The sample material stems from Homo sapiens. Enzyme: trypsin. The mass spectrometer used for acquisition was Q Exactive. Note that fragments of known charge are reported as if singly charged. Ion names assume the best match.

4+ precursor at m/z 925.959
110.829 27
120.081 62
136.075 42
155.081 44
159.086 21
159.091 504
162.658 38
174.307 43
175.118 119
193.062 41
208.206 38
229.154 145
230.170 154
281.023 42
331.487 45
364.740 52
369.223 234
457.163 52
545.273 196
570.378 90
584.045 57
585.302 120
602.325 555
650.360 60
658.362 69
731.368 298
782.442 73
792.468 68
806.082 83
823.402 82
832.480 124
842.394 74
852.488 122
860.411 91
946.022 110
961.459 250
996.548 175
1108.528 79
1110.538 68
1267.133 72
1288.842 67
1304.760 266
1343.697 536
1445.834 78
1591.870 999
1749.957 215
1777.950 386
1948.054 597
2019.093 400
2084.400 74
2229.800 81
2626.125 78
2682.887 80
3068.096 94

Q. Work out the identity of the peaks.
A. 175.118 (y1), 602.325 (y6), 731.368 (y7), 860.411 (y8), 961.459 (y9), 1108.528 (y10), 570.378 (b3), 832.480 (b5), 1304.760 (b7), 1591.870 (b10), 1777.950 (b11), 946.022 (b12^2), 1948.054 (b13), 2019.093 (b14), 585.302 (y6-17), 842.394 (y8-18), 1749.957 (a11), 155.081 (internal-GP), 120.081 (immonium F), 159.091 (immonium W), 230.170 (tag ion)

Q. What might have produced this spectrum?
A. [TMT6plex]-IQVFDK[TMT6plex]DTGEWLGAWNNC[Carbamidomethyl]FTEEGPSSVR
ID confidence: 0.99